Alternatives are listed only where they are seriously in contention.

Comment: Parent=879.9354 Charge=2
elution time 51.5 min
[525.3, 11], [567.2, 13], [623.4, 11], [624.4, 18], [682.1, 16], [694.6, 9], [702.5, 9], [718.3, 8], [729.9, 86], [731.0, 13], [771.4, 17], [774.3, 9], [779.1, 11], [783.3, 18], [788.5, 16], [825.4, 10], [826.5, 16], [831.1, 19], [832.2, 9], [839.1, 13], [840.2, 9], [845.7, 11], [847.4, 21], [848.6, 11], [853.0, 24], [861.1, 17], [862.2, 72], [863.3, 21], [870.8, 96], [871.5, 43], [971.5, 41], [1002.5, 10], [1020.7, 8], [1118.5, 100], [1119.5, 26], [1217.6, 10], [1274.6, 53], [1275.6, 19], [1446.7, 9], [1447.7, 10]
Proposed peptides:
* QLATAGVFTSTDAGTYR | 0.99
Modified residues: none
Monoisotopic mass: 1757.8584 Da
Error: -1.2 ppm
Explained intensity: 50%
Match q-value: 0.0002
Observed mass: 1757.856 Da
Fragment matches:
525.3,b(6)-17
567.2,y(5)
623.4,b(7)-18
624.4,b(7)-17
771.4,b(8)-17
783.3,y(7)
788.5,b(8)
870.8,p-18^2
971.5,y(9)
1118.5,y(10)
1119.5,y(10) iso1
1217.6,y(11)
1274.6,y(12)
1275.6,y(12) iso1
1446.7,y(14)
1447.7,y(14) iso1

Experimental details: The sample was digested using trypsin. These are CID spectra. Fragment m/z values are accurate only to about 0.5.